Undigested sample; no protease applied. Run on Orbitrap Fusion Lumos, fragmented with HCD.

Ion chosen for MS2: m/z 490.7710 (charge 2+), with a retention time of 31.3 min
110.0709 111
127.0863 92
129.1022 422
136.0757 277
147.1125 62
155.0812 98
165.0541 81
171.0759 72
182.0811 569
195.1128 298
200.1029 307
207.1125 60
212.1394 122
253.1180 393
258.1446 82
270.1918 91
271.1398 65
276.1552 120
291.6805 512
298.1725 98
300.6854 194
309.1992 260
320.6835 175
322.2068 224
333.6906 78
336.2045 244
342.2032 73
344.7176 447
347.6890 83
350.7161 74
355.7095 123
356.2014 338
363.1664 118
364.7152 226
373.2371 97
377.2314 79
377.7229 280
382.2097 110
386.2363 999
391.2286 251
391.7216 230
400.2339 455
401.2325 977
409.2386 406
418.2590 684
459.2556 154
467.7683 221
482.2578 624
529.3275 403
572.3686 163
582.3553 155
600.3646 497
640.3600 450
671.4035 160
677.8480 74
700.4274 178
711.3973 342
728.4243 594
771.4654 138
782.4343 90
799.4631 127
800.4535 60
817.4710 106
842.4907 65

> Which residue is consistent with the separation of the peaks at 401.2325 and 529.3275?
That is a gap of 128.0950, so it matches lysine (K) (residue mass 128.0950).

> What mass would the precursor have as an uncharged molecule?
979.527 Da, found by subtracting 1.00728 from the m/z and multiplying the difference by 2.

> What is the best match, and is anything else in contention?
RIMKAQAY
Confidence in the match: 99%
Lower-ranked matches: none found

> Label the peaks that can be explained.
136.0757 [Y immonium]; 182.0811 [y1]; 200.1029 [AQ internal]; 253.1180 [y2]; 270.1918 [b2]; 271.1398 [AQA internal]; 291.6805 [b5-H2O(2+)]; 300.6854 [b5(2+)]; 355.7095 [b6-H2O(2+)]; 356.2014 [b6-NH3(2+)]; 363.1664 [y3-H2O]; 364.7152 [b6(2+)]; 373.2371 [a3]; 391.2286 [b7-H2O(2+)]; 391.7216 [b7-NH3(2+)]; 400.2339 [b7(2+)]; 401.2325 [b3]; 482.2578 [prec-NH3(2+)]; 529.3275 [b4]; 572.3686 [a5]; 582.3553 [b5-H2O]; 600.3646 [b5]; 700.4274 [a6]; 711.3973 [b6-NH3]; 728.4243 [b6]; 771.4654 [a7]; 782.4343 [b7-NH3]; 799.4631 [b7]

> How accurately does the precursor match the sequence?
Taking 490.7709 as the calculated m/z, the error equals +0.1 ppm.